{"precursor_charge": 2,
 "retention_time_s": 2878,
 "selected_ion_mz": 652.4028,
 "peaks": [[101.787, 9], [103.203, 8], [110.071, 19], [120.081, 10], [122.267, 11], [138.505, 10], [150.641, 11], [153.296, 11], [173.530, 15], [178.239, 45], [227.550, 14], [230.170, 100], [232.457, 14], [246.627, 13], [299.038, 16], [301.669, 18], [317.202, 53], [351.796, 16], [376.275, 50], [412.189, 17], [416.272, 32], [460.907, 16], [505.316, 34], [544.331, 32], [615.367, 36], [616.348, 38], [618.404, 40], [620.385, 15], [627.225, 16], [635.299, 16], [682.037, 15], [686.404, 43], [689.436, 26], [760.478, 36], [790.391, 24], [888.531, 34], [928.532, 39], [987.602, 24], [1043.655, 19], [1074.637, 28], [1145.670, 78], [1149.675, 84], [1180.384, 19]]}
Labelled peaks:
376.275  y1
505.316  y2
618.404  y3
689.436  y4
760.478  y5
888.531  y6
987.602  y7
317.202  b1
416.272  b2
544.331  b3
615.367  b4
686.404  b5
928.532  b7
230.170  intact tag
Peptide matches:
- (tmt)-SVQAALEK(tmt) (confidence 99%)
Molecular formula: C52[13C]8H104N12[15N]2O17 | Theoretical neutral mass: 1302.7913 Da | Backbone bonds with an ion: 7 of 7 | Protein: Enoyl-CoA hydratase 1 (ECH1, A0ABI8AAK7) | Position in protein: 302-309 | Organism: Felis catus | Measured neutral mass: 1302.791 Da

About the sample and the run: The sample was taken from Felis catus. Conditions of this sample: material: kidney medulla. The protease used was trypsin. The measurements were made on Orbitrap Fusion Lumos.